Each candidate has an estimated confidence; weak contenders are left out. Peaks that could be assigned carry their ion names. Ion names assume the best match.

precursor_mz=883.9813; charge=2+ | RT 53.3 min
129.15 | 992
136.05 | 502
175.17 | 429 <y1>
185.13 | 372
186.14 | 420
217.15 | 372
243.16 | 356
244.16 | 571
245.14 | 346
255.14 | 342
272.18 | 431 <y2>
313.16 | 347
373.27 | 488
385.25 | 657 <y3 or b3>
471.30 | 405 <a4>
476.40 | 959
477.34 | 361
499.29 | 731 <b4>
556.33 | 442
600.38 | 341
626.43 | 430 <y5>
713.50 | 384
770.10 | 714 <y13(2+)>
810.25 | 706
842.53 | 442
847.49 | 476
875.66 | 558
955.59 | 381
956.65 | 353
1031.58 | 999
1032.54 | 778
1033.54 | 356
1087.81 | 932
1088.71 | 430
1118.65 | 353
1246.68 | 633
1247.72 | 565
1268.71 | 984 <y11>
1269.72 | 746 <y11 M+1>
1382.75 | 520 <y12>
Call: VERNPPAFTELQLPR (firm)
PTMs: none
Elemental formula: C79H127N23O23
Precursor error: +0.3 ppm
Intensity explained: 28%
Bond coverage: 6 of 14
Protein match: 2',5'-phosphodiesterase 12 (PDE12, Q6L8Q7)
Taxon: Homo sapiens

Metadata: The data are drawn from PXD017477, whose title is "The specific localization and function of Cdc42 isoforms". Organism of origin: Homo sapiens. The study asks whether the two splice isoforms of CDC42, the ubiquitous (CDC42u) and the brain isoform (CDC42b), bind different partners. GFP-tagged constitutively active forms of each isoform, and a GFP-only control, were expressed in HEK cells and pulled down with GFP-Trap beads. Co-precipitated proteins were identified by LC-MS/MS with 4 replicates per condition. Experimental condition: strain: HEK; material: cell lysate; extract: GFP-Trap immunoprecipitation, on-bead trypsin/LysC digest; time: 2 days after transfection. Protein cleavage by trypsin. Acquisition: HCD on Orbitrap Fusion. The fragment scans are low resolution (about ±0.5 m/z).